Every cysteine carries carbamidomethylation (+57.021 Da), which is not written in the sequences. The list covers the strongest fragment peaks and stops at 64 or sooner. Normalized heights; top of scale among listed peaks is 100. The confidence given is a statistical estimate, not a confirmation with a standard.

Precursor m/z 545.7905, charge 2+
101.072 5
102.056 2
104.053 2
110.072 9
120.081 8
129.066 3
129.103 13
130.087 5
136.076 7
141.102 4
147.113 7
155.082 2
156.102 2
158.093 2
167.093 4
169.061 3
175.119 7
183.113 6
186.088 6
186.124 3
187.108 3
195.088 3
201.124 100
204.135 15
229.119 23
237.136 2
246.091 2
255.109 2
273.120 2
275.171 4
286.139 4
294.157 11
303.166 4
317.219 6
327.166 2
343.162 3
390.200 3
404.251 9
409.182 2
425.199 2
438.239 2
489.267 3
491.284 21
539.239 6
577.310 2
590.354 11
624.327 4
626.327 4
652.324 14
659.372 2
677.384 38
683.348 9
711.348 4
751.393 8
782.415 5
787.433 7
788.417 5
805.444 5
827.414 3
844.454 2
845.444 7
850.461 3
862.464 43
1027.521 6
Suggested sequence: DLGQSVSSLGK, 0.99
Modified residues: none
Chemical formula: C45H79N13O18
Calculated mass: 1089.5666 Da
Matched intensity: 67%
Backbone bonds with an ion: 9 of 10
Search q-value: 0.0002
Source protein: Uncharacterized protein (Tb11.02.0010, Q386R9)
Measured neutral mass: 1089.566 Da
Fragment ions: 101.072: imm(Q); 129.103: y1-H2O; 130.087: y1-NH3; 147.113: y1; 158.093: int GQ-CO; 186.088: int GQ; 186.124: y2-H2O; 187.108: y2-NH3; 201.124: a2; 204.135: y2; 229.119: b2; 255.109: int GQS-H2O; 273.120: int GQS; 286.139: b3; 317.219: y3; 404.251: y4; 491.284: y5; 590.354: y6; 659.372: y7-H2O; 677.384: y7; 787.433: y8-H2O; 788.417: y8-NH3; 805.444: y8; 844.454: y9-H2O; 845.444: y9-NH3; 862.464: y9

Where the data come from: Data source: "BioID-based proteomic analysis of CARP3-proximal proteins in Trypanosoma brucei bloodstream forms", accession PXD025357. The sample under study is from Trypanosoma brucei. Sample details: material: cells; time: bloodstream form. Protease for the digest: trypsin. Instrument | Q Exactive. Where isotope peaks gave a fragment's charge, it was converted to its singly charged m/z.